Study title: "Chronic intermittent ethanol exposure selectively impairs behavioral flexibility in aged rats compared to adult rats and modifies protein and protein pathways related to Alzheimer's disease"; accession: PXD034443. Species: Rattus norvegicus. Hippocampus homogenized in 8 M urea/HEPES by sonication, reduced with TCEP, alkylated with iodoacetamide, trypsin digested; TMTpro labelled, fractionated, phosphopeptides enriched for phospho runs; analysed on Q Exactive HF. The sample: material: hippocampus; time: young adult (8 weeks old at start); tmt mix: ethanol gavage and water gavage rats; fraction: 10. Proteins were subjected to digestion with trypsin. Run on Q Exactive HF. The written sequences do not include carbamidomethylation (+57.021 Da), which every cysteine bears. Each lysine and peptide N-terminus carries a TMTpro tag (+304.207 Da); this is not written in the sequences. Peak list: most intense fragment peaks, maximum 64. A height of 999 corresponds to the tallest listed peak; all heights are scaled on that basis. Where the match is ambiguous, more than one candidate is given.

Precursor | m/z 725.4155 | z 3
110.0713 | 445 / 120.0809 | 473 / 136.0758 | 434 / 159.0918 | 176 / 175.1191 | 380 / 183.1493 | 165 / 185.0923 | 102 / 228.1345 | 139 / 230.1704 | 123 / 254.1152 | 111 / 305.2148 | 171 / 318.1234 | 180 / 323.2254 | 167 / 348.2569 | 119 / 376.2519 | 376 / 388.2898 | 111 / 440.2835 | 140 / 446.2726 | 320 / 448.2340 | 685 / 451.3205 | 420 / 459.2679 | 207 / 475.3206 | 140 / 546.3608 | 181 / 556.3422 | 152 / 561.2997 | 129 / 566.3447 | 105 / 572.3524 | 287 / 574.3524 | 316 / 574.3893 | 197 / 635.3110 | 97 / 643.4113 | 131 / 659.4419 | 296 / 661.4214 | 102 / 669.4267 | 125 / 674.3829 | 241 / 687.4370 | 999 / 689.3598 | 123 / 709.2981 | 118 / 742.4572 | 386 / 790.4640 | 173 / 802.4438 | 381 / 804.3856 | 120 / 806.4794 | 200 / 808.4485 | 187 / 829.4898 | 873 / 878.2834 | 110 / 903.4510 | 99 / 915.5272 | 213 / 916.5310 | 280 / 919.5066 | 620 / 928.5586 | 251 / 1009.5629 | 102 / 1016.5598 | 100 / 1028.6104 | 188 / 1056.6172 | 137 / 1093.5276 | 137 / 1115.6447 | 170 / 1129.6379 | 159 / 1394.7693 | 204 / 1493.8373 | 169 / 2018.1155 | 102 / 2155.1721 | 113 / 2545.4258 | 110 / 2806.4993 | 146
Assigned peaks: y1 at 175.1191, tag ion at 305.2148, a1 at 348.2569, b1 at 376.2519, y4 at 446.2726, a3 at 546.3608, b3-H2O at 556.3422, y5 at 561.2997, b3 at 574.3524, a4 at 659.4419, b4-H2O at 669.4267, y6 at 674.3829, b4 at 687.4370, y7 at 802.4438, y8 at 915.5272, y9 at 1028.6104, y10 at 1115.6447
Rank 1: APTLPSSTSILQLDGLTR, 0.99
Modified residues: only the fixed ones | Calculated mass: 2173.2279 Da | Error: -1.5 ppm | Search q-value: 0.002 | Taxon: Rattus norvegicus | Order not shown by the fragments: P2-T3, P5-T8, G15-T17